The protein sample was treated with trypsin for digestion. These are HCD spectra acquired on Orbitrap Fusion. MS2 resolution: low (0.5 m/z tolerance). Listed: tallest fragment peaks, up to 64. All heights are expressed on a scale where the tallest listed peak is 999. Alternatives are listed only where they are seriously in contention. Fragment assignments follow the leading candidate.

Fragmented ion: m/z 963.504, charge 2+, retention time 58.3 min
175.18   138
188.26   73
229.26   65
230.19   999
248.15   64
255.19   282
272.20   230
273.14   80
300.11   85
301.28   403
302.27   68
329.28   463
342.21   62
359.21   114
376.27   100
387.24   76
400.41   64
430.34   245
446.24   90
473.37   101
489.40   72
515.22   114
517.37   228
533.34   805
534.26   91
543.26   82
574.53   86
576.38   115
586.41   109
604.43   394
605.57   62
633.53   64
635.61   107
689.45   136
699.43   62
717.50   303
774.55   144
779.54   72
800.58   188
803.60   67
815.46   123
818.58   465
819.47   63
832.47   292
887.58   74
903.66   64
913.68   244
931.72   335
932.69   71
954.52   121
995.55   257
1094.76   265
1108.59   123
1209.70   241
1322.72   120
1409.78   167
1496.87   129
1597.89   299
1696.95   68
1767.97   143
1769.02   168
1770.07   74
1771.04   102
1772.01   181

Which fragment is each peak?
175.18 is y1; 255.19 is y2-NH3; 272.20 is y2; 301.28 is a1; 329.28 is b1; 342.21 is y3-NH3; 359.21 is y3; 430.34 is b2; 446.24 is y4; 489.40 is a3; 517.37 is b3; 533.34 is y5; 534.26 is y5 13C; 576.38 is a4; 586.41 is b4-H2O; 604.43 is b4; 689.45 is a5; 699.43 is b5-H2O; 717.50 is b5; 800.58 is b6-H2O; 815.46 is y8-NH3; 818.58 is b6; 819.47 is b6 13C; 832.47 is y8; 903.66 is a7; 913.68 is b7-H2O; 931.72 is b7; 932.69 is b7 13C; 954.52 is parent-H2O++; 995.55 is y9; 1094.76 is b8; 1108.59 is y10; 1209.70 is y11; 1322.72 is y12; 1409.78 is y13; 1496.87 is y14; 1597.89 is y15

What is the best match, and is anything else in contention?
1. (+229.16)-VTSSITIYPSDSSSPR: 99%

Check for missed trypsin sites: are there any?
Count: 0.

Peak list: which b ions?
b1, b2, b3, b4, b5, b6, b7 and b8.

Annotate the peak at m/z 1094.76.
The peak at m/z 1094.76 is b8: the first 8 residues (VTSSITIY), charge 1+.